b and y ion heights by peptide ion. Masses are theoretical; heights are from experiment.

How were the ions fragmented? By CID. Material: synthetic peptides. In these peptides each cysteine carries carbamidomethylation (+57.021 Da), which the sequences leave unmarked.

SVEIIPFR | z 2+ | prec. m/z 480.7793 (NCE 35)
175.119	30 = y1,
187.108	320 = b2,
316.150	290 = b3,
322.187	20 = y2,
387.729	440 = y6^2+,
419.240	999 = y3,
429.234	420 = b4,
437.263	40 = y7^2+,
532.324	569 = y4,
542.318	470 = b5,
645.408	410 = y5,
774.451	869 = y6,
786.440	10 = b7

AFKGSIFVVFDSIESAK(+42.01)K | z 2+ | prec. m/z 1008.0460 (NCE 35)
317.218	80 = y2,
347.208	20 = b3,
388.255	30 = y3,
404.229	30 = b4,
475.287	190 = y4,
491.261	60 = b5,
533.774	40 = y9^2+,
548.813	10 = b10^2+,
604.330	480 = y5,
606.327	40 = b11^2+,
632.843	170 = y11^2+,
706.377	10 = y12^2+,
717.414	70 = y6,
751.414	190 = b7,
762.919	20 = y13^2+,
804.446	529 = y7,
806.435	60 = y14^2+,
814.422	20 = b15^2+,
834.946	20 = y15^2+,
849.940	20 = b16^2+,
850.482	470 = b8,
898.993	669 = y16^2+,
919.473	430 = y8,
934.993	150 = b17^2+,
949.551	539 = b9,
972.527	40 = y17^2+,
1066.542	909 = y9,
1096.619	190 = b10,
1165.610	999 = y10,
1211.646	270 = b11,
1264.678	539 = y11,
1298.678	40 = b12,
1411.747	869 = y12,
1524.831	160 = y13,
1540.805	130 = b14,
1611.863	70 = y14,
1627.837	30 = b15,
1668.884	280 = y15,
1698.874	70 = b16,
1868.979	40 = b17

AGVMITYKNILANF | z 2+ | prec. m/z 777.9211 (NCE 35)
228.134	20 = b3,
280.129	170 = y2,
351.166	140 = y3,
359.175	50 = b4,
464.250	110 = y4,
472.259	140 = b5,
546.299	70 = b10^2+,
573.307	80 = b6,
577.334	30 = y5,
598.837	20 = y10^2+,
602.842	170 = b11^2+,
638.360	290 = b12^2+,
664.358	90 = y11^2+,
691.377	110 = y6,
695.382	999 = b13^2+,
713.892	130 = y12^2+,
736.370	120 = b7,
742.403	50 = y13^2+,
819.472	140 = y7,
864.465	60 = b8,
978.508	40 = b9,
982.536	110 = y8,
1083.583	230 = y9,
1091.592	380 = b10,
1196.667	80 = y10,
1204.676	529 = b11,
1275.713	460 = b12

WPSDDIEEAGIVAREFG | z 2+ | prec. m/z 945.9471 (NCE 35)
371.171	40 = b3,
486.198	80 = b4,
508.251	180 = y4,
579.289	589 = y5,
601.225	160 = b5,
645.838	60 = y12^2+,
678.357	999 = y6,
703.352	40 = y13^2+,
714.309	130 = b6,
760.865	70 = y14^2+,
770.376	210 = b14^2+,
791.441	220 = y7,
804.381	50 = y15^2+,
834.897	500 = b15^2+,
843.352	260 = b7,
848.462	999 = y8,
852.907	829 = y16^2+,
908.431	400 = b16^2+,
919.500	989 = y9,
972.395	170 = b8,
1043.432	150 = b9,
1048.542	599 = y10,
1100.453	60 = b10,
1177.585	779 = y11,
1213.537	280 = b11,
1290.669	370 = y12,
1312.606	140 = b12,
1383.643	30 = b13,
1405.696	230 = y13,
1520.723	130 = y14,
1539.744	20 = b14,
1607.755	300 = y15,
1704.807	80 = y16

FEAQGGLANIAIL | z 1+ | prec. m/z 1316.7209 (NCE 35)
703.341	30 = b7,
727.471	10 = y7,
774.378	70 = b8,
784.493	20 = y8,
841.514	20 = y9,
888.421	60 = b9,
969.573	40 = y10,
1001.505	450 = b10,
1040.610	50 = y11,
1072.542	380 = b11,
1169.652	30 = y12,
1185.626	999 = b12

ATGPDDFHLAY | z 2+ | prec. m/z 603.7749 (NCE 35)
182.081	40 = y1,
253.118	40 = y2,
366.202	10 = y3,
440.695	10 = y7^2+,
442.193	40 = b5,
477.719	70 = b9^2+,
489.222	170 = y8^2+,
503.261	100 = y4,
513.238	270 = b10^2+,
517.733	999 = y9^2+,
557.220	60 = b6,
568.256	170 = y10^2+,
650.330	90 = y5,
704.289	20 = b7,
765.357	70 = y6,
841.348	40 = b8,
880.384	20 = y7,
954.432	80 = b9,
977.436	90 = y8,
1025.469	140 = b10,
1034.458	280 = y9

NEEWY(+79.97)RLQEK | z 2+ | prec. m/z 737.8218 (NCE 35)
244.093	310 = b2,
276.155	300 = y2,
337.203	40 = y5^2+,
373.135	390 = b3,
404.214	70 = y3,
479.676	90 = b6^2+,
517.298	160 = y4,
536.218	60 = b7^2+,
551.758	539 = y7^2+,
559.215	220 = b4,
600.248	120 = b8^2+,
616.279	649 = y8^2+,
664.769	470 = b9^2+,
673.399	569 = y5,
680.800	999 = y9^2+,
802.244	50 = b5,
916.429	679 = y6,
958.345	240 = b6,
1071.430	490 = b7,
1102.508	689 = y7,
1199.488	999 = b8,
1231.551	120 = y8,
1328.531	609 = b9

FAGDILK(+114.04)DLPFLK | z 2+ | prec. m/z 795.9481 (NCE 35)
260.197	50 = y2,
391.161	110 = b4,
407.265	50 = y3,
487.787	10 = y7^2+,
504.318	979 = y4,
544.329	60 = y8^2+,
600.871	70 = y9^2+,
617.402	480 = y5,
658.385	50 = y10^2+,
666.353	20 = b11^2+,
686.895	310 = y11^2+,
722.414	100 = y12^2+,
732.429	430 = y6,
859.467	230 = b7,
974.567	729 = y7,
1087.651	999 = y8,
1184.631	20 = b10,
1200.735	120 = y9,
1315.762	10 = y10,
1331.699	60 = b11,
1372.783	50 = y11,
1444.783	130 = b12

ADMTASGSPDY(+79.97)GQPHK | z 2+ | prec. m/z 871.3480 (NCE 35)
381.224	200 = y3,
419.159	40 = b4,
490.197	80 = b5,
509.283	10 = y4,
511.211	30 = y8^2+,
554.727	30 = y9^2+,
566.305	100 = y5,
577.229	50 = b6,
583.237	10 = y10^2+,
626.753	70 = y11^2+,
634.250	30 = b7,
662.272	80 = y12^2+,
712.796	130 = y13^2+,
721.282	170 = b8,
778.316	190 = y14^2+,
798.295	40 = b15^2+,
809.334	170 = y6,
835.829	50 = y15^2+,
924.361	50 = y7,
933.362	50 = b10,
1021.414	999 = y8,
1108.446	230 = y9,
1165.467	420 = y10,
1176.391	30 = b11,
1233.413	10 = b12,
1252.499	480 = y11,
1323.536	130 = y12,
1361.472	180 = b13,
1595.583	30 = b15